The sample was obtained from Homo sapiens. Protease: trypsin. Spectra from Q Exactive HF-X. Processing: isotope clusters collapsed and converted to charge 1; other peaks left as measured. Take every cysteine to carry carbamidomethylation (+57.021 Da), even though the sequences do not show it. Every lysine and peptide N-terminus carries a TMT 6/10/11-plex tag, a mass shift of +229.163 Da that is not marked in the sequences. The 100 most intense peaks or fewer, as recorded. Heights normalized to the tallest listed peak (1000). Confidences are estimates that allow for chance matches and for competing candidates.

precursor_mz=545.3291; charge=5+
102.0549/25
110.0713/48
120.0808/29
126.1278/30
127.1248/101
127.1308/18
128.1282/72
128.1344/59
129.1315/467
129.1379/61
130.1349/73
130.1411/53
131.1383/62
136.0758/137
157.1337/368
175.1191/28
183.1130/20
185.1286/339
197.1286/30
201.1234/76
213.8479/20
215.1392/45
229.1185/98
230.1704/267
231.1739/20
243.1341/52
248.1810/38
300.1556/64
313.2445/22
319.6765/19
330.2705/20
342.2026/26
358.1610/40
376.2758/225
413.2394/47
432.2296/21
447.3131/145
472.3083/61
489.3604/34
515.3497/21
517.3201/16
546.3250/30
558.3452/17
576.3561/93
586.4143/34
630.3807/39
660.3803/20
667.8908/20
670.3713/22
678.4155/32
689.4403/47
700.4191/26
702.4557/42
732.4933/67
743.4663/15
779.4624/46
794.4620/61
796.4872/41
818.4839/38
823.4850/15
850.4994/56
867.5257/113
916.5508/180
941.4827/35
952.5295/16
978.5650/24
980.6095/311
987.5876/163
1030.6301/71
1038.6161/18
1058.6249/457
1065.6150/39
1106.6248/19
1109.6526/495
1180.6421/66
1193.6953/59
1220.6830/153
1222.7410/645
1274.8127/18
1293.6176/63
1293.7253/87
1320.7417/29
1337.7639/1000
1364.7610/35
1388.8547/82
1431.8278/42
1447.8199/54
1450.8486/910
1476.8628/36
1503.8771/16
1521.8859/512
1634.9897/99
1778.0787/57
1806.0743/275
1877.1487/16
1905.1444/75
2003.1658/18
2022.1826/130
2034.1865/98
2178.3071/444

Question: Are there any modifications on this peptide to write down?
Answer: Nope.

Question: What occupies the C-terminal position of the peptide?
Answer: It is lysine (K).

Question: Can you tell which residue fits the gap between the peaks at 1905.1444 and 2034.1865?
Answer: A residue mass of 129.0426, that of glutamate (E), matches the observed gap of 129.0421.

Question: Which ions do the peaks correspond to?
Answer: y1 376.2758 | y2 447.3131 | y3 576.3561 | y4 689.4403 | y5 818.4839 | y7 1274.8127 | y8 1388.8547 | b2 702.4557 | b4 916.5508 | b5 987.5876 | b6 1058.6249 | b8++ 667.8908 | b10 1806.0743 | b11 1905.1444 | b12 2034.1865 | y3-H2O 558.3452 | y14-H2O 2003.1658 | a6 1030.6301 | a10 1778.0787 | a11 1877.1487 | VEL internal 342.2026 | NKVE internal 700.4191 | immonium E 102.0549 | immonium Y 136.0758 | intact tag 230.1704 | reporter ion 126.1278 | reporter ion 127.1248 | reporter ion 127.1308 | reporter ion 128.1282 | reporter ion 128.1344 | reporter ion 129.1315 | reporter ion 129.1379 | reporter ion 130.1349 | reporter ion 130.1411 | reporter ion 131.1383 | intact tag isotope 231.1739

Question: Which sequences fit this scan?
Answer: KDVDAAYLNKVELEAK (confidence 99%)

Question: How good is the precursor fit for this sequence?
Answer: Since the calculated m/z is 545.3290, the error works out to +0.1 ppm.